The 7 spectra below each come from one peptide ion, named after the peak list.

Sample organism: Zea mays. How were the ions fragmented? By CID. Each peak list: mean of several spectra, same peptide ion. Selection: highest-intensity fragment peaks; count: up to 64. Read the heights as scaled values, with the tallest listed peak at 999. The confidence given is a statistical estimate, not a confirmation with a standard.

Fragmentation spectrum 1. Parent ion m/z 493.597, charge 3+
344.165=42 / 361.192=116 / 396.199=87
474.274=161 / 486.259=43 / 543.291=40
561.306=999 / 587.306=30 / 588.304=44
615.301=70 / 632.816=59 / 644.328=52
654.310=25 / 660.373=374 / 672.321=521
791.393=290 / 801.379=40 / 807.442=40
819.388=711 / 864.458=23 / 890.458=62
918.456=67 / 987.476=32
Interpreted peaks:
* 361.19 = y2
* 474.27 = y3
* 561.31 = y4
* 660.37 = y5
* 807.44 = y6
* 864.46 = y7
* 632.82 = y10^2
* 486.26 = b4
* 615.30 = b5
* 672.32 = b6
* 819.39 = b7
* 918.46 = b8
* 344.17 = y2-NH3
* 543.29 = y4-H2O
* 654.31 = b6-H2O
* 801.38 = b7-H2O
* 987.48 = b9-H2O
* 587.31 = a5
* 644.33 = a6
* 791.39 = a7
* 890.46 = a8
Peptide call: TIRDEGFVSLWR
Confidence: 99%
Mods: none

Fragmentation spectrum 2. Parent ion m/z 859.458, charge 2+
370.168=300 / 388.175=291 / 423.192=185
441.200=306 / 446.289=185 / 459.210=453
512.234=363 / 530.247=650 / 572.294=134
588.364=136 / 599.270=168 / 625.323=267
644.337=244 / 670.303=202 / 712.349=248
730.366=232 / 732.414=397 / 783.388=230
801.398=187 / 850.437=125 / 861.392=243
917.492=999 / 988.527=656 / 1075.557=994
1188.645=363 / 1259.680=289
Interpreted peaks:
* 446.29 = y4
* 588.36 = y6
* 732.41 = y8
* 917.49 = y10
* 988.53 = y11
* 1075.56 = y12
* 1188.65 = y13
* 1259.68 = y14
* 388.18 = b5
* 459.21 = b6
* 530.25 = b7
* 730.37 = b9
* 801.40 = b10
* 370.17 = b5-H2O
* 441.20 = b6-H2O
* 512.23 = b7-H2O
* 625.32 = b8-H2O
* 712.35 = b9-H2O
* 783.39 = b10-H2O
* 850.44 = p-H2O^2
Peptide call: SASAAAALSAGQGSAATVVK
Confidence: 90%
Mods: none

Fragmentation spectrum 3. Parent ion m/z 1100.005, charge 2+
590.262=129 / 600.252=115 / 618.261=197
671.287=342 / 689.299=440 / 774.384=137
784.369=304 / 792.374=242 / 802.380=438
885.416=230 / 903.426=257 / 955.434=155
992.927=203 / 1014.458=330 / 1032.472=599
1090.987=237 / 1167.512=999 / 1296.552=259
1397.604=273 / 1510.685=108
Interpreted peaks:
* 792.37 = y8
* 955.43 = y9
* 1167.51 = y11
* 1296.55 = y12
* 1397.60 = y13
* 1510.69 = y14
* 992.93 = y18^2
* 618.26 = b5
* 689.30 = b6
* 802.38 = b7
* 903.43 = b8
* 1032.47 = b9
* 600.25 = b5-H2O
* 671.29 = b6-H2O
* 784.37 = b7-H2O
* 885.42 = b8-H2O
* 1014.46 = b9-H2O
* 590.26 = a5
* 774.38 = a7
* 1090.99 = p-H2O^2
Peptide call: TIGC(+57.02)WALTEPDYGSDASSLR
Confidence: 90%
Mods: carbamidomethylation on C4

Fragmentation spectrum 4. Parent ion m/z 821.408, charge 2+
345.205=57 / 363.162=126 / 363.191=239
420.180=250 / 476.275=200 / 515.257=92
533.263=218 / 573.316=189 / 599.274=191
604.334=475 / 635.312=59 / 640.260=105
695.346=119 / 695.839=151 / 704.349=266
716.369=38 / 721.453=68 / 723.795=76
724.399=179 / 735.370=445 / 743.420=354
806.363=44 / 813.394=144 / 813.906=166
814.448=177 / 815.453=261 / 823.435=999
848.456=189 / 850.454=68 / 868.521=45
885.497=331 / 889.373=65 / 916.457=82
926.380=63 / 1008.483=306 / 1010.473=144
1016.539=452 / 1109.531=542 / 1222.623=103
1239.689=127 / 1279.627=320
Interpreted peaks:
* 363.19 = y3
* 476.28 = y4
* 604.33 = y5
* 735.37 = y6
* 848.46 = y7
* 1008.48 = y8
* 1109.53 = y9
* 1222.62 = y10
* 704.35 = y12^2
* 363.16 = b3
* 420.18 = b4
* 533.26 = b5
* 695.35 = y12-H2O^2
* 695.84 = y12-NH3^2
* 515.26 = b5-H2O
Peptide call: SFQGLTC(+57.02)LMQISTR
Confidence: 99%
Mods: carbamidomethylation on C7

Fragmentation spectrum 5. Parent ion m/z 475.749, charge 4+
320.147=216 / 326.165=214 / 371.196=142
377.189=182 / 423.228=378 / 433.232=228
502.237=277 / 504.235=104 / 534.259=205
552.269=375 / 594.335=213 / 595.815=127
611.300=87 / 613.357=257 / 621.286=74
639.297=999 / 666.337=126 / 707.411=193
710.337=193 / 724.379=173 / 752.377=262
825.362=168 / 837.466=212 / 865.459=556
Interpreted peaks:
* 423.23 = y3
* 552.27 = y4
* 710.34 = y6
* 825.36 = y7
* 371.20 = b3
* 502.24 = b4
* 639.30 = b5
* 320.15 = b5^2
* 752.38 = b6
* 865.46 = b7
* 433.23 = b7^2
* 595.82 = b10^2
* 534.26 = y4-H2O
* 621.29 = b5-H2O
* 666.34 = b12-NH3^2
* 611.30 = a5
* 724.38 = a6
* 837.47 = a7
* 326.17 = int. PLD
Peptide call: RVDMHLLPLDASEFTR
Confidence: 99%
Mods: none

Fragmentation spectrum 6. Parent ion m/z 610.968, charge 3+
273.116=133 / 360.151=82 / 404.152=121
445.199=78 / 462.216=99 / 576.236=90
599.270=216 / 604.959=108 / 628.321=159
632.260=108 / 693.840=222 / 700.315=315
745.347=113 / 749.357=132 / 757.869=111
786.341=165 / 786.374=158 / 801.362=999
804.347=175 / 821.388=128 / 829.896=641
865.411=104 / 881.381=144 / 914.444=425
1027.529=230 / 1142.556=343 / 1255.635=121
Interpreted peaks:
* 462.22 = y4
* 599.27 = y5
* 700.32 = y6
* 801.36 = y7
* 914.44 = y8
* 1027.53 = y9
* 1142.56 = y10
* 1255.64 = y11
* 628.32 = y11^2
* 693.84 = y12^2
* 757.87 = y13^2
* 786.37 = y14^2
* 829.90 = y15^2
* 865.41 = y16^2
* 445.20 = b5
* 576.24 = b6
* 804.35 = b8
* 749.36 = y13-NH3^2
* 821.39 = y15-NH3^2
* 786.34 = b8-H2O
* 604.96 = p-H2O^3
* 273.12 = int. SGQ
* 360.15 = int. MLD
* 404.15 = int. SGQM
Peptide call: TASGQMLDLITTHEGEK
Confidence: 99%
Mods: none

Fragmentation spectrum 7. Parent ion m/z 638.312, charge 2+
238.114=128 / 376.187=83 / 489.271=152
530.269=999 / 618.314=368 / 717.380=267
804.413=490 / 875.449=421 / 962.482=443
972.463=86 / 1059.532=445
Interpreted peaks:
* 376.19 = y3
* 489.27 = y4
* 618.31 = y5
* 717.38 = y6
* 804.41 = y7
* 875.45 = y8
* 962.48 = y9
* 1059.53 = y10
* 530.27 = y10^2
Peptide call: SEPSASVELNSR
Confidence: 99%
Mods: none